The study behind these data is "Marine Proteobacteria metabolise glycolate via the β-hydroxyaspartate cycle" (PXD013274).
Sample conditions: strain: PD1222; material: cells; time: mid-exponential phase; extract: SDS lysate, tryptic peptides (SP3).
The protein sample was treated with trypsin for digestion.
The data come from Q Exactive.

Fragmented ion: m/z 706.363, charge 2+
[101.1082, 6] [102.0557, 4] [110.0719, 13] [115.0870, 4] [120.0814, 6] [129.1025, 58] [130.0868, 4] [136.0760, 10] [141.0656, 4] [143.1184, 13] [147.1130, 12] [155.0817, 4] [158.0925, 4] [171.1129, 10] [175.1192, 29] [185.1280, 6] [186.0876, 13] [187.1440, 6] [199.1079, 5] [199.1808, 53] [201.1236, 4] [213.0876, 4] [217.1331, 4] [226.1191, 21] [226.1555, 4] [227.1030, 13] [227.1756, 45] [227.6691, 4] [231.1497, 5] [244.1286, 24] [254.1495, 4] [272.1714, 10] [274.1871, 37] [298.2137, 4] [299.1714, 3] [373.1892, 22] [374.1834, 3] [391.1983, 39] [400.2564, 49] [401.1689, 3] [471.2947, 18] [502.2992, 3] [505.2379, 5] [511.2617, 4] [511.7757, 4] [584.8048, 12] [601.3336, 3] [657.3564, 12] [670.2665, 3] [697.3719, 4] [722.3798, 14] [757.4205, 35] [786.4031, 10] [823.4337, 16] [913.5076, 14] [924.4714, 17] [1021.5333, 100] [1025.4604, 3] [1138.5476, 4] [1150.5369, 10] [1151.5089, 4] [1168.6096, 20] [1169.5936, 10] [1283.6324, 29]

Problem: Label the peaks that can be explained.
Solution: 175.1192 is y1; 274.1871 is y2; 502.2992 is y4; 722.3798 is y6; 823.4337 is y7; 924.4714 is y8; 1021.5333 is y9; 511.2617 is y9^2; 1168.6096 is y10; 584.8048 is y10^2; 1283.6324 is y11; 244.1286 is b2; 391.1983 is b3; 374.1834 is b7^2; 1138.5476 is b10; 158.0925 is y1-NH3; 226.1191 is b2-H2O; 227.1030 is b2-NH3; 373.1892 is b3-H2O; 101.1082 is a1; 697.3719 is precursor-H2O^2; 171.1129 is int. PT-CO; 199.1079 is int. PT; 102.0557 is imm. E; 120.0814 is imm. F; 136.0760 is imm. Y

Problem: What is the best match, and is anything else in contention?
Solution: KDFPTTGYVEVR - 99%

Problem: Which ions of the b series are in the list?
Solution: b2, b3, b7 and b10.

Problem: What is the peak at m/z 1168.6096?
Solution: m/z 1168.6096 is due to y10, that is, the last 10 residues (FPTTGYVEVR), charge 1+.

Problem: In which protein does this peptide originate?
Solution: NADH-quinone oxidoreductase chain 5 (nqo5, P29917), residues 150 to 161; the same sequence is also encoded elsewhere (other genes: 1).

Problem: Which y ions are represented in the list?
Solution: y1, y2, y4, y6, y7, y8, y9, y10 and y11.